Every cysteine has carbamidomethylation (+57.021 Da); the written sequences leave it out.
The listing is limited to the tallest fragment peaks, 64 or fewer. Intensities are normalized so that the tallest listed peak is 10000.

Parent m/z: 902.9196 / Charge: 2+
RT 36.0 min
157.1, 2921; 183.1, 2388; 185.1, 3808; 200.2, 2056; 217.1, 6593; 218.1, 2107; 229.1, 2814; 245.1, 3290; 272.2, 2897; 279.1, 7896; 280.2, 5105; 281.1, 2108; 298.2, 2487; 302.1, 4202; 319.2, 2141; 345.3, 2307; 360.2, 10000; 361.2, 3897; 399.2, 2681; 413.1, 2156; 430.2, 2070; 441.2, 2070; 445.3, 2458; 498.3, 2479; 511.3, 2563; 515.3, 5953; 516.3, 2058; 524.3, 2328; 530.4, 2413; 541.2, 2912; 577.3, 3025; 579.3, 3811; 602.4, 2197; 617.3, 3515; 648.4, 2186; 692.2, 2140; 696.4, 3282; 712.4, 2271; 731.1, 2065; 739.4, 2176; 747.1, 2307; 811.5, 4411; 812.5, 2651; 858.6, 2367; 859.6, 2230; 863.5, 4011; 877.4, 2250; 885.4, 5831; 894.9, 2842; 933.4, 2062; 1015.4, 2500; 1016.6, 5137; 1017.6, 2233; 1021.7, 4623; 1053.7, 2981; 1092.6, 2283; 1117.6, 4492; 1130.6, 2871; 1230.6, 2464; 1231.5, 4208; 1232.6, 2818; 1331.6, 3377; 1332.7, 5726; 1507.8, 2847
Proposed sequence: MIDLTTN(+0.98)GFYASDEVK
Chance of being right: 0.95
Chemical formula: C79H121N17O29S
Monoisotopic mass: 1803.8237 Da
Bond coverage: 9 of 15
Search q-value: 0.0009
Order not fixed by the main ion series: M1-I2, G8-F9, S12-K16
Assigned peaks:
- 217.1: a2
- 229.1: y2-NH3
- 245.1: b2
- 360.2: b3
- 445.3: a4
- 577.3: y5
- 648.4: y6
- 811.5: y7
- 812.5: y7 M+1
- 1015.4: y9
- 1130.6: y10
- 1231.5: y11
- 1232.6: y11 M+1
- 1332.7: y12

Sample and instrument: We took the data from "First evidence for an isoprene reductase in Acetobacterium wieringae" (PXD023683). Sample details: organism: enrichment culture (Acetobacterium wieringae and Comamonas sp.); material: cells; medium: H2/bicarbonate minimal medium; treatment: isoprene; time: 10 days. Peptides were generated by digestion with trypsin. Instrument: Orbitrap Fusion Lumos; fragmentation: HCD. Low-resolution MS/MS; allow 0.5 m/z on fragment masses.